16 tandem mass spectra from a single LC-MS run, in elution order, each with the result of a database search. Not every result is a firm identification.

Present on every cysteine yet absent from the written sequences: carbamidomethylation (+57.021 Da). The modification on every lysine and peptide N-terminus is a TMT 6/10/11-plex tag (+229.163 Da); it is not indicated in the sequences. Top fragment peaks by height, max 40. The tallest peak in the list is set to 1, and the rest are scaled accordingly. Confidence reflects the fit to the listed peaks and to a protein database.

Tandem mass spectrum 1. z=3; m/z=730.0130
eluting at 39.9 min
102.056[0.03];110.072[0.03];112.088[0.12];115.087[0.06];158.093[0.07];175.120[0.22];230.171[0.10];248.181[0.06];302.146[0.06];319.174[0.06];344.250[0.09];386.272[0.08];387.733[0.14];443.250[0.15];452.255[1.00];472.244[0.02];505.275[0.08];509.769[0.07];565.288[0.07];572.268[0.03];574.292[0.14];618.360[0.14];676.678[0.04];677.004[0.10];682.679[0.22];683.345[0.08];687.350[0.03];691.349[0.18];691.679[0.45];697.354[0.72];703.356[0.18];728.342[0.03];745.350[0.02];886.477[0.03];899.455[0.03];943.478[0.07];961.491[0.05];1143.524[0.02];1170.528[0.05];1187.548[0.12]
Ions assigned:
- 102.06: immonium E
- 112.09: immonium R-NH3
- 158.09: y1-NH3+
- 175.12: y1+
- 230.17: whole tag
- 302.15: y3-NH3+
- 319.17: y3+
- 386.27: b1+
- 387.73: y7++
- 443.25: y8-H2O++
- 452.26: y8++
- 472.24: b7-H3PO4++
- 505.28: y5+
- 509.77: y9++
- 565.29: y10-H2O++
- 574.29: y10++
- 618.36: y6+
- 697.35: precursor-H3PO4+++
- 745.35: y14-H3PO4++
- 886.48: y8-NH3+
- 943.48: b7-H3PO4+
- 1187.55: b9-H3PO4+
First choice: RNTSAS[+79.9663]DEDERLSVGSR
Assignment confidence: tentative, 50%
Could also be: RNTS[+79.9663]ASDEDERLSVGSR - tentative, 45%
Localization is not certain.

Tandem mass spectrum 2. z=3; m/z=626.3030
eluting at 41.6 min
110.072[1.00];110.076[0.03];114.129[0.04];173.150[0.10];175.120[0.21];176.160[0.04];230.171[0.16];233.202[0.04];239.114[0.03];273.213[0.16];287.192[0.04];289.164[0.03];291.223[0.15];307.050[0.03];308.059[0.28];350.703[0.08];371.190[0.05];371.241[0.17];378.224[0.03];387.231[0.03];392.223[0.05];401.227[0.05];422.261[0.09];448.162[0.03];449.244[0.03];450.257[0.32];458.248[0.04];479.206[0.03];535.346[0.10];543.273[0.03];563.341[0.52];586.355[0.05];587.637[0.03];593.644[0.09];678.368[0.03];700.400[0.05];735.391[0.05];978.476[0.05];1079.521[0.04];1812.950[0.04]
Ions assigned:
- 110.07: immonium H
- 175.12: y1+
- 230.17: whole tag
- 239.11: int. HT
- 287.19: b1+
- 289.16: y5-H3PO4++
- 350.70: b4++
- 371.24: y3+
- 392.22: b5-H2O++
- 401.23: b5++
- 422.26: a2+
- 449.24: b6-H2O++
- 450.26: b2+
- 458.25: b6++
- 535.35: a3+
- 563.34: b3+
- 593.64: precursor-H3PO4+++
- 678.37: y6-H3PO4+
- 700.40: b4+
- 735.39: y7-H3PO4+
- 978.48: y9-H3PO4+
- 1079.52: y10-H3PO4+
First choice: GYLHTNEGTHS[+79.9663]PVR
Assignment confidence: confident, 98%
Mods: phosphorylation on S11 | Error: +2.1 ppm | Explained intensity: 73% | Residues the ladder does not order: E7-S11, P12-V13

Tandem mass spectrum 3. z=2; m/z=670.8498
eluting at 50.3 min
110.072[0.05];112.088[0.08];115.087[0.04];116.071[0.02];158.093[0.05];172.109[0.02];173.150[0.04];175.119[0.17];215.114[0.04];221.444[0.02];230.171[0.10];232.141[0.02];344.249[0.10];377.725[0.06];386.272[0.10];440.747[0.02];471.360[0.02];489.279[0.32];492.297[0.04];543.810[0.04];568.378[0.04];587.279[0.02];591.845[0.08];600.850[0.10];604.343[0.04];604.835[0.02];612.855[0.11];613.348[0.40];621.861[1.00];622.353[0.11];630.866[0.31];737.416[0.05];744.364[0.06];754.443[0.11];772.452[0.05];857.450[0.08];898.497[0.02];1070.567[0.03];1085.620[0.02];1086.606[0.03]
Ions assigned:
- 112.09: immonium R-NH3
- 158.09: y1-NH3+
- 175.12: y1+
- 215.11: y2-NH3+
- 230.17: whole tag
- 232.14: y2+
- 377.73: b5-H3PO4++
- 386.27: b1+
- 471.36: a2+
- 489.28: y5+
- 568.38: b3-H3PO4+
- 587.28: y6-NH3+
- 621.86: precursor-H3PO4++
- 744.36: y8-H3PO4+
- 754.44: b5-H3PO4+
- 857.45: y9-H3PO4+
- 898.50: b7-H3PO4+
First choice: RLS[+79.9663]ADGSLGR
Assignment confidence: confident, 99%
Mods: phosphorylation on S3 | Error: +2.9 ppm | Explained intensity: 57% | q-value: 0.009 | Residues the ladder does not order: L2-D5, G6-L8

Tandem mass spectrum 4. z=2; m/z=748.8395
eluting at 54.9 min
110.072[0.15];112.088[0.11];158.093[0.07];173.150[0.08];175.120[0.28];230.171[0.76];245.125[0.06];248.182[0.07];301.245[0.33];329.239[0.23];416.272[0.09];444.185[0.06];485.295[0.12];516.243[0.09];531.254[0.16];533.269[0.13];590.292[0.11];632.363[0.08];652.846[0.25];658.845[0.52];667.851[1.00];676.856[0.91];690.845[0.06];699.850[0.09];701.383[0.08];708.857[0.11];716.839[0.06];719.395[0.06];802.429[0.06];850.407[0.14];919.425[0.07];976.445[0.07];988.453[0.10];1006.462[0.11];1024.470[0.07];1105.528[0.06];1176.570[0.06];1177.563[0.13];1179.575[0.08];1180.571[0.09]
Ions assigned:
- 112.09: immonium R-NH3
- 158.09: y1-NH3+
- 175.12: y1+
- 230.17: whole tag
- 245.13: y2-NH3+
- 301.25: a1+
- 329.24: b1+
- 416.27: b2+
- 485.30: b3-H3PO4+
- 516.24: y5-NH3+
- 533.27: y5+
- 632.36: b4-H3PO4+
- 699.85: precursor-H3PO4++
- 716.84: precursor-CH4SO++
- 719.40: b5-H3PO4+
- 850.41: y8-CH4SO+
First choice: VSS[+79.9663]FSM[+15.9949]PSSSR
Assignment confidence: fairly confident, 85%
Could also be: VSSFS[+79.9663]M[+15.9949]PSSSR - doubtful, 10%
Localization is not certain.
Mods: phosphorylation on S3 and oxidation on M6 | Error: +4.2 ppm | Explained intensity: 38% | Residues the ladder does not order: S3-M6, P7-S10

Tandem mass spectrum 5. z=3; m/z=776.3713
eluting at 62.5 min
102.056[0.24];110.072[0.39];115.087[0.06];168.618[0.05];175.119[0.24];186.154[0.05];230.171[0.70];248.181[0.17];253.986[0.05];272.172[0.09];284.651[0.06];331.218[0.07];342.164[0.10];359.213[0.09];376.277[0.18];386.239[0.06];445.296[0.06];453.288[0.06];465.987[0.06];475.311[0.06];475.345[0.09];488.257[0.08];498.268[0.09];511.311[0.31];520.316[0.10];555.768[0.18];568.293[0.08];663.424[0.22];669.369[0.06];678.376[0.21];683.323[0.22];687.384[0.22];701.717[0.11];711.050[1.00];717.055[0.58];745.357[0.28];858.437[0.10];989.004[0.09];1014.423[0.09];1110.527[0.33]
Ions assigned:
- 102.06: immonium E
- 110.07: immonium H
- 230.17: whole tag
- 331.22: a1+
- 359.21: b1+
- 376.28: y1+
- 445.30: y2-H3PO4+
- 488.26: b2+
- 555.77: b7++
- 745.36: b4+
- 858.44: b5+
- 1110.53: b7+
First choice: EEQELHDIHS[+79.9663]TRS[+79.9663]K
Assignment confidence: tentative, 45%
Could also be: EEQELHDIHST[+79.9663]RS[+79.9663]K - tentative, 40%; EEQELHDIHS[+79.9663]T[+79.9663]RSK - doubtful, 10%
Localization is not certain.

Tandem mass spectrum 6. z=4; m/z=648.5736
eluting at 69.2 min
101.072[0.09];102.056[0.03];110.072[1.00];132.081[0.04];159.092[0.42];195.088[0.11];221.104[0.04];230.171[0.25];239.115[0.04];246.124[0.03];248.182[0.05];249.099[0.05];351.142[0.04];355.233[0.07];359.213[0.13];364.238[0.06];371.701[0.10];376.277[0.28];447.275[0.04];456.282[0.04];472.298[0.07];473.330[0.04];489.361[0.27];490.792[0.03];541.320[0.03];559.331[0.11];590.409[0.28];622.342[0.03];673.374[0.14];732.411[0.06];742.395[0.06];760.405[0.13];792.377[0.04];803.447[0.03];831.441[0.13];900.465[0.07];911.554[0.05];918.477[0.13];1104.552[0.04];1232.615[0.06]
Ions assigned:
- 101.07: immonium Q
- 102.06: immonium E
- 110.07: immonium H
- 159.09: immonium W
- 195.09: int. HG
- 221.10: int. HT-H2O
- 230.17: whole tag
- 239.12: int. HT
- 355.23: y4-H2O++
- 359.21: b1+
- 364.24: y4++
- 376.28: y1+
- 447.28: y6-H2O++
- 456.28: y6++
- 472.30: b2+
- 489.36: y2+
- 490.79: y7-H3PO4++
- 541.32: b3-H2O+
- 559.33: b3+
- 590.41: y3+
- 673.37: b4+
- 732.41: a5+
- 742.40: b5-H2O+
- 760.41: b5+
- 803.45: a6+
- 831.44: b6+
- 900.47: b7-H2O+
- 911.55: y6+
- 918.48: b7+
- 1104.55: b8+
- 1232.62: b9+
First choice: ELSNSASWQHGSS[+79.9663]PSHTLK
Assignment confidence: fairly confident, 95%
Mods: phosphorylation on S13 | Error: +2.7 ppm | Explained intensity: 91% | Residues the ladder does not order: H10-S13, P14-S15

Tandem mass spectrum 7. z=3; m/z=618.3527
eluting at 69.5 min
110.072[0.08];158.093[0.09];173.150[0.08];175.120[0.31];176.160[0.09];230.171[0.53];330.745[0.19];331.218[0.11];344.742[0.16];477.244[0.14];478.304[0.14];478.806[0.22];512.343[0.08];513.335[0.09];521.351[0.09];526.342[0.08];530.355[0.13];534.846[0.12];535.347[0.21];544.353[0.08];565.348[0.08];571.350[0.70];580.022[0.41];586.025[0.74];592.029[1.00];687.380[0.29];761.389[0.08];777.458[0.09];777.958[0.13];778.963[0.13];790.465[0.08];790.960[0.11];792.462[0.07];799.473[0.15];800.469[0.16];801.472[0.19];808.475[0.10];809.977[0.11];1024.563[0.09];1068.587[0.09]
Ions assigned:
- 158.09: y1-NH3+
- 175.12: y1+
- 230.17: whole tag
- 331.22: b1+
- 344.74: b2++
- 477.24: y4+
- 478.30: b5-H3PO4++
- 534.85: b6-H3PO4++
- 687.38: y6+
- 800.47: y7+
First choice: TKPTS[+79.9663]LPISQSR
Assignment confidence: leaning, 75%
Could also be: TKPT[+79.9663]SLPISQSR - doubtful, 25%
Localization is not certain.

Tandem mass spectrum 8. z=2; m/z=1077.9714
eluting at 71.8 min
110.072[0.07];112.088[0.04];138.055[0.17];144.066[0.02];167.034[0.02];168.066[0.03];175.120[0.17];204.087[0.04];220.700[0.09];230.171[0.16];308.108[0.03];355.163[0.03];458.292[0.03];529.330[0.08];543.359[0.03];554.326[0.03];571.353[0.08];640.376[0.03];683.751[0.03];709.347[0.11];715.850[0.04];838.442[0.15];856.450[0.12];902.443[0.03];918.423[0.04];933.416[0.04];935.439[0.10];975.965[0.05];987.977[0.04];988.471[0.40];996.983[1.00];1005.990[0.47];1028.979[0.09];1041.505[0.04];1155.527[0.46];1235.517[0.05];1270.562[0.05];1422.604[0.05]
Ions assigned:
- 112.09: immonium R-NH3
- 175.12: y1+
- 230.17: whole tag
- 355.16: int. PEQ
- 543.36: a3+
- 554.33: b3-NH3+
- 571.35: b3+
- 640.38: b4-H3PO4+
- 709.35: y5+
- 902.44: b6-H3PO4+
- 918.42: y7-NH3+
- 935.44: y7+
- 1028.98: precursor-H3PO4++
- 1155.53: y9+
- 1270.56: y10+
First choice: GQRS[+79.9663]M[+15.9949]DGYPEQFCVR
Assignment confidence: confident, 99%
Mods: phosphorylation on S4 and oxidation on M5 | Error: +2.6 ppm | Explained intensity: 32% | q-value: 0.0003 | Residues the ladder does not order: G1-R3, S4-M5, G7-Y8, P9-E10, Q11-V14

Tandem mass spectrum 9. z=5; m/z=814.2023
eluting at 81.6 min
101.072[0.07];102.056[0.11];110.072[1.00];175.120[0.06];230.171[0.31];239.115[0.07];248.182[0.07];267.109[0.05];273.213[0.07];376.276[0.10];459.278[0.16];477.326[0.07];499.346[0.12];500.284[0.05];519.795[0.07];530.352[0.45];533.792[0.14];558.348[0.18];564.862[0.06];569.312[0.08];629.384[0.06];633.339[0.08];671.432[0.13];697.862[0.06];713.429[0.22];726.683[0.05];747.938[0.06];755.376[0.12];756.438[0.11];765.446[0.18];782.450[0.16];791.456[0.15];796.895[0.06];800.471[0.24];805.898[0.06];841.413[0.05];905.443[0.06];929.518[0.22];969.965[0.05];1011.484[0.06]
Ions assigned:
- 101.07: immonium Q
- 102.06: immonium E
- 110.07: immonium H
- 230.17: whole tag
- 239.12: int. TH
- 267.11: int. EH
- 376.28: y1+
- 459.28: b3+
- 477.33: y2+
- 530.35: y5++
- 533.79: b8++
- 558.35: b4+
- 564.86: y6-H3PO4++
- 569.31: b9++
- 629.38: y7-H3PO4++
- 633.34: b10++
- 671.43: b5+
- 697.86: b11++
- 713.43: y9-H3PO4++
- 755.38: b12++
- 796.90: b13-H2O++
- 800.47: b6+
- 805.90: b13++
- 841.41: b14++
- 905.44: b15++
- 929.52: b7+
- 969.97: b16++
- 1011.48: b17-H2O++
First choice: SAAVLEEHAQEDTAQETHLSS[+79.9663]PAES[+79.9663]PQKTK
Assignment confidence: leaning, 70%
Could also be: SAAVLEEHAQEDTAQET[+79.9663]HLSSPAES[+79.9663]PQKTK - doubtful, 15%; SAAVLEEHAQEDTAQETHLS[+79.9663]SPAES[+79.9663]PQKTK - doubtful, 10%
Localization is not certain.

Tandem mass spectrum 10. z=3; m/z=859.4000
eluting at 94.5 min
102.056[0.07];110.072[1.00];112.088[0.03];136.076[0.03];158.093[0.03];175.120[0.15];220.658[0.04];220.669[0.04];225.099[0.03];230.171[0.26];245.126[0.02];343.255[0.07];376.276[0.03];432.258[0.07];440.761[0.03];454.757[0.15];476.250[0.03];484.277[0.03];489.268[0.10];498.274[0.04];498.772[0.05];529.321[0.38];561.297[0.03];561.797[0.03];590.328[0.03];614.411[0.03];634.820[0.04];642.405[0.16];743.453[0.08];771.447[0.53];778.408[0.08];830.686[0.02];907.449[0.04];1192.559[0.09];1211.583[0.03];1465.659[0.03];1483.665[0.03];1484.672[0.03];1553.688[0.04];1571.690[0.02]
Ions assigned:
- 102.06: immonium E
- 110.07: immonium H
- 112.09: immonium R-NH3
- 158.09: y1-NH3+
- 175.12: y1+
- 225.10: int. HS
- 230.17: whole tag
- 245.13: y2-NH3+
- 343.26: b1+
- 432.26: y4+
- 454.76: b6++
- 489.27: b7-H2O++
- 498.27: b7++
- 529.32: b3+
- 561.30: b9-H2O++
- 561.80: b9-H2O++ M+1
- 590.33: y6+
- 614.41: a4+
- 634.82: b10++
- 642.41: b4+
- 743.45: a5+
- 771.45: b5+
- 778.41: y8+
- 907.45: y9+
- 1483.67: y15-H3PO4+
- 1484.67: y15-H3PO4+ M+1
First choice: LADLEHSSGESS[+79.9663]FESTGTGLSR
Assignment confidence: tentative, 45%
Could also be: LADLEHSSGES[+79.9663]SFESTGTGLSR - tentative, 40%; LADLEHSS[+79.9663]GESSFESTGTGLSR - doubtful, 10%; LADLEHS[+79.9663]SGESSFESTGTGLSR - doubtful, 5%
Localization is not certain.

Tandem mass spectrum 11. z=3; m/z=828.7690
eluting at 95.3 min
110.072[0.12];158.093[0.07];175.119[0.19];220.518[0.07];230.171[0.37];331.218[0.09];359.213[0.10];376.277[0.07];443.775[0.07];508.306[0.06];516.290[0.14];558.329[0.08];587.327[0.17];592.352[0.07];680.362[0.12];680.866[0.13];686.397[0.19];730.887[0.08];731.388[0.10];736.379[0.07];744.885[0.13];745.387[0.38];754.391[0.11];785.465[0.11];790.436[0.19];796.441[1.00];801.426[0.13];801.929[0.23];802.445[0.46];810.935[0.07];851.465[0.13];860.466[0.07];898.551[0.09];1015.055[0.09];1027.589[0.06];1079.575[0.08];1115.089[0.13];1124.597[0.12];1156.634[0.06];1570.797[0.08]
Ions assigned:
- 158.09: y1-NH3+
- 175.12: y1+
- 230.17: whole tag
- 331.22: a1+
- 359.21: b1+
- 443.78: b4-H3PO4++
- 516.29: y6+
- 587.33: y7+
- 680.36: b8-H3PO4++
- 680.87: b8-H3PO4++ M+1
- 686.40: y8+
- 744.89: b9-H3PO4++
- 785.47: y9+
- 801.43: b10-H3PO4++
- 801.93: b10-H3PO4++ M+1
- 898.55: y10+
- 1027.59: y11+
- 1156.63: y12+
First choice: ETKS[+79.9663]QESEELVVAGGGGLR
Assignment confidence: tentative, 60%
Could also be: ET[+79.9663]KSQESEELVVAGGGGLR - doubtful, 30%
Localization is not certain.

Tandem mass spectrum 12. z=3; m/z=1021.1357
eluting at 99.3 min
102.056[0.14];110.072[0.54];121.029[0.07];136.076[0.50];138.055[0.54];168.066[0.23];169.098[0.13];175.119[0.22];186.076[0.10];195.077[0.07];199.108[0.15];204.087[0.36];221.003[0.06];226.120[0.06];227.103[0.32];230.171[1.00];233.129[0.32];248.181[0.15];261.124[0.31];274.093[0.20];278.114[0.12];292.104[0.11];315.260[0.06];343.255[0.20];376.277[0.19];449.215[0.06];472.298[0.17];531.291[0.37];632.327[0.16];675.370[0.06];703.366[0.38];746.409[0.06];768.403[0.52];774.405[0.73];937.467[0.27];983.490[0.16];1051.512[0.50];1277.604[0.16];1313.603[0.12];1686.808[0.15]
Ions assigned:
- 102.06: immonium E
- 136.08: immonium Y
- 169.10: int. PA
- 175.12: y1+
- 199.11: int. PE-CO
- 226.12: int. QP
- 227.10: int. PE
- 230.17: whole tag
- 233.13: int. PY-CO
- 261.12: int. PY
- 278.11: int. YN
- 315.26: a1+
- 343.26: b1+
- 472.30: b2+
- 531.29: y5+
- 632.33: b3+
- 675.37: a4+
- 703.37: b4+
- 746.41: a5+
- 768.40: y8-H3PO4+
- 774.41: b5+
- 937.47: b6+
- 983.49: y10-H3PO4+
- 1051.51: b7+
- 1277.60: b9+
- 1313.60: y13-H3PO4+
- 1686.81: y16-H3PO4+
First choice: IECAAYNPEPYLSNESQPAS[+79.9663]PSTAR
Assignment confidence: confident, 98%
Mods: phosphorylation on S20 | Error: +3.7 ppm | Explained intensity: 73% | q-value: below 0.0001 | Residues the ladder does not order: P8-E9, P10-S20, P21-A24

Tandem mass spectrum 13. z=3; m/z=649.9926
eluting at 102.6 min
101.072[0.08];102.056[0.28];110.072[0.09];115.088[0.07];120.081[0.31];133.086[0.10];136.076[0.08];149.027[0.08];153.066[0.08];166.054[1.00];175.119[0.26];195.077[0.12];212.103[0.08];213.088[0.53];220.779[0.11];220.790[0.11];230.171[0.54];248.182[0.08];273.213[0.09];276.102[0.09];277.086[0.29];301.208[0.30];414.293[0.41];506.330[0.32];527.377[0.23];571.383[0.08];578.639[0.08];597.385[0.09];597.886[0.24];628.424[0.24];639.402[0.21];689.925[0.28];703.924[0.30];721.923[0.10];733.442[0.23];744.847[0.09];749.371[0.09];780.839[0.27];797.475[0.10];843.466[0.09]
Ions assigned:
- 101.07: immonium Q
- 102.06: immonium E
- 166.05: y1+
- 230.17: whole tag
- 273.21: a1+
- 276.10: y2-H2O+
- 277.09: y2-NH3+
- 301.21: b1+
- 414.29: b2+
- 506.33: b7++
- 527.38: b3+
- 597.39: b9-H3PO4++
- 628.42: b4+
First choice: ALLTLNRIS[+79.9663]M[+15.9949]ESQM[+15.9949]
Assignment confidence: fairly confident, 90%
Could also be: ALLTLNRISM[+15.9949]ES[+79.9663]QM[+15.9949] - doubtful, 10%
Localization is not certain.
Mods: phosphorylation on S9, oxidation on M10 and oxidation on M14 | Error: +7.7 ppm | Explained intensity: 48% | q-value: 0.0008 | Residues the ladder does not order: L5-R7, I8-Q13

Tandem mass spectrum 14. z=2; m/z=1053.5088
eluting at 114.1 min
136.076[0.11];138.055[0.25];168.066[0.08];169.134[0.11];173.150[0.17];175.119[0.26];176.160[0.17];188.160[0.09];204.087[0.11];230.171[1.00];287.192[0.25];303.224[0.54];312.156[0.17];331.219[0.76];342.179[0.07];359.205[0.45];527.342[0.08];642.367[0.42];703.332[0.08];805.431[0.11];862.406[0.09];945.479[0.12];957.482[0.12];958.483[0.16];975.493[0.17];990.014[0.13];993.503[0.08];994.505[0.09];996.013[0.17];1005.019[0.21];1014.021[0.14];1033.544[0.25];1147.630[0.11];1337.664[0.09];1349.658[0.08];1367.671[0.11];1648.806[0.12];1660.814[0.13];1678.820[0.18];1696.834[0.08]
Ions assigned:
- 136.08: immonium Y
- 175.12: y1+
- 230.17: whole tag
- 303.22: a1+
- 312.16: int. PVD
- 331.22: b1+
- 342.18: y3-NH3+
- 359.21: y3+
- 527.34: b3+
- 642.37: b4+
- 703.33: int. PVDYID
- 805.43: b5+
- 862.41: y8-H3PO4+
- 975.49: y9-H3PO4+
- 1033.54: b7+
First choice: TPVDYIDLPYSSS[+79.9663]PSR
Assignment confidence: leaning, 80%
Could also be: TPVDYIDLPYS[+79.9663]SSPSR - doubtful, 10%; TPVDYIDLPYSS[+79.9663]SPSR - doubtful, 5%
Localization is not certain.

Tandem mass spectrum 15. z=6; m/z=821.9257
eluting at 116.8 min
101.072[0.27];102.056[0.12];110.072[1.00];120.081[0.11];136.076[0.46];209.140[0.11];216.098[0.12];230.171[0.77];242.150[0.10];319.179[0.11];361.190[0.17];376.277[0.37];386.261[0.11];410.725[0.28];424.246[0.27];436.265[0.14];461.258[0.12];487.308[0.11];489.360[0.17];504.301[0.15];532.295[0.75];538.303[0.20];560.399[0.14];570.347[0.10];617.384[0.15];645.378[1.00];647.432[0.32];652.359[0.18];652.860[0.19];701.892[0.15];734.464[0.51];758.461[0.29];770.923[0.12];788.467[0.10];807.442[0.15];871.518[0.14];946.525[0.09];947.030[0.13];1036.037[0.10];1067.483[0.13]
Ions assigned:
- 101.07: immonium Q
- 102.06: immonium E
- 110.07: immonium H
- 216.10: int. QS
- 230.17: whole tag
- 242.15: int. LQ
- 376.28: y1+
- 436.27: y6++
- 461.26: b3+
- 489.36: y2+
- 504.30: a4+
- 532.30: b4+
- 560.40: y3+
- 570.35: int. DPK
- 617.38: a5+
- 645.38: b5+
- 647.43: y4+
- 734.46: y5+
- 758.46: b6+
- 871.52: y6+
First choice: SGSALLQS[+79.9663]QSSTEDPKDEPTELKQDSEDLATHSSALK
Assignment confidence: doubtful, 30%
Could also be: SGSALLQSQSS[+79.9663]TEDPKDEPTELKQDSEDLATHSSALK - doubtful, 15%; SGSALLQSQS[+79.9663]STEDPKDEPTELKQDSEDLATHSSALK - doubtful, 10%; SGSALLQSQSSTEDPKDEPTELKQDS[+79.9663]EDLATHSSALK - doubtful, 10%
Localization is not certain.

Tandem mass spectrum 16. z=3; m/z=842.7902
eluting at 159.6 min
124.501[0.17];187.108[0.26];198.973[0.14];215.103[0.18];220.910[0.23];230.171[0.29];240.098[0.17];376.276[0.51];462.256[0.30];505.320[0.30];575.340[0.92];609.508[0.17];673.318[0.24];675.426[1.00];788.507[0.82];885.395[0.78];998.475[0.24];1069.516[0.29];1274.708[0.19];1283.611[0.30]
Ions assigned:
- 187.11: int. VD-CO
- 215.10: int. VD
- 230.17: whole tag
- 376.28: y1+
- 462.26: b2-H3PO4+
- 505.32: y2+
- 575.34: b3-H3PO4+
- 673.32: b3+
- 675.43: y4+
- 788.51: y5+
- 885.40: b5+
- 998.48: b6+
- 1069.52: b7+
- 1283.61: b9+
First choice: YS[+79.9663]IPDLAVDVEQVIGLEK
Assignment confidence: confident, 98%
Mods: phosphorylation on S2 | Error: +2.1 ppm | Explained intensity: 86% | Residues the ladder does not order: Y1-I3, P4-D5, V8-D9, V10-V13, G15-L16

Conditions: The sample material stems from Mus musculus. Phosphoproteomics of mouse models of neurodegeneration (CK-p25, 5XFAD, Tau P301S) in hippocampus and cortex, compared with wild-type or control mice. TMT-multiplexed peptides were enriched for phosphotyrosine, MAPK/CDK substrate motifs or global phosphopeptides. Recorded for this sample: method: TMT labelled, phosphopeptide enrichment, LC-MS/MS. The sample was digested using trypsin. How were the ions fragmented? By HCD.